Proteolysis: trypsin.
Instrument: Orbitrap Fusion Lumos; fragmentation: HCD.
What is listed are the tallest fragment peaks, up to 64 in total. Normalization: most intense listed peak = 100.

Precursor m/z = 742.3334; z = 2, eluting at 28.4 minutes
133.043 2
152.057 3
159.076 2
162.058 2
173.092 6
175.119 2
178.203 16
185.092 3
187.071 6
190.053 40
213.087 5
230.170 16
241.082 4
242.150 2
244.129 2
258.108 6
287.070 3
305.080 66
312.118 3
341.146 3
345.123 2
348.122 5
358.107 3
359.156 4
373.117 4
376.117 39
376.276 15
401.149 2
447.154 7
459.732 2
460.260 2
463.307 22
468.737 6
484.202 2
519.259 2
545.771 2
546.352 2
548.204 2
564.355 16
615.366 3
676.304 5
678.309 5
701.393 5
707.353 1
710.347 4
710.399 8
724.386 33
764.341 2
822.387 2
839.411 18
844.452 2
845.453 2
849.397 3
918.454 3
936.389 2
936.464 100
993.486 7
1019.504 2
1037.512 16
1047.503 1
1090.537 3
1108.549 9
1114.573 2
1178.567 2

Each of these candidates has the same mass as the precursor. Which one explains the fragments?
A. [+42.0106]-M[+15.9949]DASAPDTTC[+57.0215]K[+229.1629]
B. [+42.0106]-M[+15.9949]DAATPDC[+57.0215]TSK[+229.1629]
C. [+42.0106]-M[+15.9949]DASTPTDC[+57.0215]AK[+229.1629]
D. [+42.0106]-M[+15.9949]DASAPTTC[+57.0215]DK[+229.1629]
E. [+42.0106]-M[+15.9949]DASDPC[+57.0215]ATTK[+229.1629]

The answer is B, [+42.0106]-M[+15.9949]DAATPDC[+57.0215]TSK[+229.1629]. The b and y ions that match come to 5 for A, 15 for B, 5 for C, 5 for D and 5 for E.

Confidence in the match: 0.99
Matched peaks:
| m/z | ion |
|---|---|
| 133.043 | immonium C(cam) |
| 159.076 | internal DA-CO |
| 162.058 | a1 |
| 173.092 | internal AT |
| 185.092 | internal PD-CO |
| 187.071 | internal DA |
| 190.053 | b1 |
| 213.087 | internal PD |
| 230.170 | tag ion |
| 241.082 | b2-CH4SO |
| 244.129 | internal AAT |
| 258.108 | internal DAA |
| 287.070 | b2-H2O |
| 305.080 | b2 |
| 312.118 | b3-CH4SO |
| 348.122 | a3 |
| 358.107 | b3-H2O |
| 359.156 | internal DAAT |
| 373.117 | internal PDC[+57.0215] |
| 376.117 | b3 |
| 376.276 | y1 |
| 447.154 | b4 |
| 459.732 | y6-H2O++ |
| 463.307 | y2 |
| 468.737 | y6++ |
| 484.202 | b5-CH4SO |
| 519.259 | y7++ |
| 545.771 | y8-H2O++ |
| 548.204 | b5 |
| 564.355 | y3 |
| 707.353 | y4-NH3 |
| 724.386 | y4 |
| 822.387 | y5-NH3 |
| 839.411 | y5 |
| 918.454 | y6-H2O |
| 936.464 | y6 |
| 1019.504 | y7-H2O |
| 1037.512 | y7 |
| 1090.537 | y8-H2O |
| 1108.549 | y8 |